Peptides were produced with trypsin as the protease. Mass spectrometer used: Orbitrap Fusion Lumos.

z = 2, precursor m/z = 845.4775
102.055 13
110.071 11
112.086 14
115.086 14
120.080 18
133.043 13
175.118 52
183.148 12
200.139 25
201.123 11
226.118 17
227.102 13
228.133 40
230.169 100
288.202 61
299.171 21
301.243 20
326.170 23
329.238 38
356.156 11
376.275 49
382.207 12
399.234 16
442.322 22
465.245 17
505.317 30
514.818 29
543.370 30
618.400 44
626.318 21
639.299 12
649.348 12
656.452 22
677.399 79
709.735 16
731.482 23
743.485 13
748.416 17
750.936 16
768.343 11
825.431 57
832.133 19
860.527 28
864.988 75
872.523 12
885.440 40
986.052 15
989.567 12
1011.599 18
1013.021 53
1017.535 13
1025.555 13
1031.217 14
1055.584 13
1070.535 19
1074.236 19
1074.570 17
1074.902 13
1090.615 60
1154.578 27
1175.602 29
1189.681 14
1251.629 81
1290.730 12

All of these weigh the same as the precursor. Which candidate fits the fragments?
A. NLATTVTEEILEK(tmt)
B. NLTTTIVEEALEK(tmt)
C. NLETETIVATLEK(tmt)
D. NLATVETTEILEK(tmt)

Option A: NLATTVTEEILEK(tmt). The number of matched b and y ions is 11 for A, 4 for B, 4 for C and 8 for D.

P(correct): 99%
Assignments:
376.275 → y1
505.317 → y2
618.400 → y3
731.482 → y4
860.527 → y5
989.567 → y6
1090.615 → y7
1189.681 → y8
1290.730 → y9
228.133 → b2
299.171 → b3
382.207 → b4-H2O
200.139 → a2
102.055 → imm. E
230.169 → whole tag